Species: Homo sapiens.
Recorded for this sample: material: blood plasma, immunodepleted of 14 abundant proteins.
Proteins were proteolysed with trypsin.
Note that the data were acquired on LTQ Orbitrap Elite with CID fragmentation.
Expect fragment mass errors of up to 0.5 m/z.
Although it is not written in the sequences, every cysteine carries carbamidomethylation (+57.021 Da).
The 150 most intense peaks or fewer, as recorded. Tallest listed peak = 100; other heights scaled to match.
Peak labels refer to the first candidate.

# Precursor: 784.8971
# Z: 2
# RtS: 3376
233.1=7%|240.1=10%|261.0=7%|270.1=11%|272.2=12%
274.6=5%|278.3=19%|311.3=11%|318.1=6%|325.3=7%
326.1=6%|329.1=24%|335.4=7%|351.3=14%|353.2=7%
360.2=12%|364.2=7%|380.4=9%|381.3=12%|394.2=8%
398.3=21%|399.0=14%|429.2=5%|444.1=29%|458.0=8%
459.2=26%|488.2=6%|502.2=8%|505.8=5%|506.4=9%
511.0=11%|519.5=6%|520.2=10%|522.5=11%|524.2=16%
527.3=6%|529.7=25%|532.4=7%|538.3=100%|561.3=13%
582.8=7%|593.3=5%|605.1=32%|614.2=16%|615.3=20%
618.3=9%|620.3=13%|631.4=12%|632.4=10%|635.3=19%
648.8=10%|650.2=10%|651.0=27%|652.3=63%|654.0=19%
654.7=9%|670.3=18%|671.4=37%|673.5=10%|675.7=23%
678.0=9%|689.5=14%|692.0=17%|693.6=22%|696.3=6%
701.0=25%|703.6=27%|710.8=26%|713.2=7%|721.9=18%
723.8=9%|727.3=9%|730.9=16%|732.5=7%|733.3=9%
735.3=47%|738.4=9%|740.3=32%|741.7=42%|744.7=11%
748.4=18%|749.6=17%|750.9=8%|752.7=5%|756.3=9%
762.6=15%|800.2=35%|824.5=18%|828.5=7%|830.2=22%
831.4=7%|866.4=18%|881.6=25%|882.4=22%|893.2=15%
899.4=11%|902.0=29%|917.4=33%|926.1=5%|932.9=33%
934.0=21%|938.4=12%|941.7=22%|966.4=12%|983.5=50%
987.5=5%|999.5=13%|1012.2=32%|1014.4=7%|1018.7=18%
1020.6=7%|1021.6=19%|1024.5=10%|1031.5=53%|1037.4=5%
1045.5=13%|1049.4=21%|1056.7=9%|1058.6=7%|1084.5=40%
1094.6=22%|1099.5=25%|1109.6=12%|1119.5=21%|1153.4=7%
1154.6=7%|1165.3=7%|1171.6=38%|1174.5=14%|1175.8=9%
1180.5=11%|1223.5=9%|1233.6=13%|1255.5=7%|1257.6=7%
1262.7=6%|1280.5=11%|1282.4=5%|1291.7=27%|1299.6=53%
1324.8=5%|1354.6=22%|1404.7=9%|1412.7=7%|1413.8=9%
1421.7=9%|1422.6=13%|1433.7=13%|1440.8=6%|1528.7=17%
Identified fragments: 270.1 = b(2), 398.3 = b(3), 520.2 = y(4)-H2O, 538.3 = y(4), 635.3 = y(5)-NH3, 652.3 = y(5), 670.3 = b(6)-NH3, 899.4 = b(8)-H2O, 917.4 = b(8), 983.5 = y(8), 1014.4 = b(9)-NH3, 1031.5 = b(9), 1084.5 = y(9), 1154.6 = y(10)-NH3, 1171.6 = y(10), 1291.7 = b(11), 1299.6 = y(11), 1404.7 = b(12)-H2O, 1412.7 = y(12), 1422.6 = b(12)
First choice: [Formyl]-KLQSTTVMNPYMK (confidence 0.85)
Modified residues: formylation on the N-terminus | Mass error: +3.7 ppm | Bonds covered: 9 of 12 | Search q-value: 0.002 | Protein match: Apolipoprotein B-100 (APOB, P04114) | Residues: 4541-4553 | Organism: Homo sapiens | Neutral mass: 1567.780 Da | Residues whose order the peaks leave open: T6-M8, P10-Y11